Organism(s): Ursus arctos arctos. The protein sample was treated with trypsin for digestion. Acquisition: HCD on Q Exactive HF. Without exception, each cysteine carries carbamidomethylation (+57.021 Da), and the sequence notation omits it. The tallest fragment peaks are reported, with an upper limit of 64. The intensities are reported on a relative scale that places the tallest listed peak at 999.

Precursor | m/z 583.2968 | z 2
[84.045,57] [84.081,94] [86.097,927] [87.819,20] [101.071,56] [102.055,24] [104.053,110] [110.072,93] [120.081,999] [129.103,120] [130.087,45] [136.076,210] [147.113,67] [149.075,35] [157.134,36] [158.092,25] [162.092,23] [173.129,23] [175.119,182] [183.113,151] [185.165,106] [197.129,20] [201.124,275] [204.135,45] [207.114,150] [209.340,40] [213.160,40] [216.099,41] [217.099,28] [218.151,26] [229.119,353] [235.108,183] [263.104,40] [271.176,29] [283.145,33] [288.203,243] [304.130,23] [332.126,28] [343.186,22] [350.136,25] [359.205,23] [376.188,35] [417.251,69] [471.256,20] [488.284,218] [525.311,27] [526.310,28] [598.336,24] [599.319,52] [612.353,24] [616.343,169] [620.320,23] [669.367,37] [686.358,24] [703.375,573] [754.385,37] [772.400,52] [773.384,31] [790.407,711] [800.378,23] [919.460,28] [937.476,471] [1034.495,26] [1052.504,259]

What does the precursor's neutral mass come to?
Mass (neutral) 1164.579 Da, computed as (m/z − 1.00728) × 2.

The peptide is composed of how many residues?
Residue count: 10.

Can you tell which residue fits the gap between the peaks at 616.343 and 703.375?
The spacing comes out at 87.032. That corresponds to serine (S), residue mass 87.032.

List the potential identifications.
LDFSSQAELR 0.99

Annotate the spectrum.
84.045 -> imm E-H2O, 86.097 -> imm L/I, 101.071 -> imm Q, 102.055 -> imm E, 120.081 -> imm F, 158.092 -> y1-NH3+, 175.119 -> y1+, 201.124 -> a2+, 207.114 -> internal-FS-CO, 216.099 -> internal-SQ, 217.099 -> internal-FS-H2O, 229.119 -> b2+, 235.108 -> internal-FS, 263.104 -> internal-DF, 271.176 -> y2-NH3+, 288.203 -> y2+, 332.126 -> internal-DFS-H2O, 343.186 -> y6-H2O++, 350.136 -> internal-DFS, 376.188 -> b3+, 417.251 -> y3+, 471.256 -> y4-NH3+, 488.284 -> y4+, 598.336 -> y5-H2O+, 599.319 -> y5-NH3+, 616.343 -> y5+, 703.375 -> y6+, 772.400 -> y7-H2O+, 773.384 -> y7-NH3+, 790.407 -> y7+, 919.460 -> y8-H2O+, 937.476 -> y8+, 1034.495 -> y9-H2O+, 1052.504 -> y9+